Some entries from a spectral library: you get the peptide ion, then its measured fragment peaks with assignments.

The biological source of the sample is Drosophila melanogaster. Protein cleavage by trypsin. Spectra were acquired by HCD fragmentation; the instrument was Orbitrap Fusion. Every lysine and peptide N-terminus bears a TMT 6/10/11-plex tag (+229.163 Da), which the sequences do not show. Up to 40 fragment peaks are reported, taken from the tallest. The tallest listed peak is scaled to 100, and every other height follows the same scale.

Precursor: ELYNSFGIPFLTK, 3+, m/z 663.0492
{120.081, 29} [imm F] {136.076, 4} [imm Y]
{217.134, 44} [internal PF-CO] {230.170, 19} [intact tag]
{233.165, 3} {245.128, 32} [internal PF]
{331.218, 4} [a_1] {358.212, 7} [internal IPF]
{359.213, 17} [b_1] {376.276, 33} [y_1]
{409.716, 9} {417.768, 11} [y_5++]
{418.721, 6} {444.302, 5} [a_2]
{469.253, 4} {472.297, 26} [b_2]
{477.323, 70} [y_2] {572.397, 5} [y_3-H2O]
{590.408, 70} [y_3] {607.365, 4} [a_3]
{635.360, 29} [b_3] {721.409, 4} [a_4]
{737.476, 38} [y_4] {749.403, 35} [b_4]
{808.441, 10} [a_5] {816.519, 4} [y_5-H2O]
{818.425, 19} [b_5-H2O] {834.529, 93} [y_5]
{836.435, 48} [b_5] {955.509, 11} [a_6]
{965.494, 7} [b_6-H2O] {983.504, 22} [b_6]
{996.537, 3} {1012.530, 4} [a_7]
{1022.515, 3} [b_7-H2O] {1023.500, 5} [b_7-NH3]
{1039.524, 3} {1040.525, 100} [b_7]
{1125.614, 11} [a_8] {1153.609, 10} [b_8]
P(correct): 99%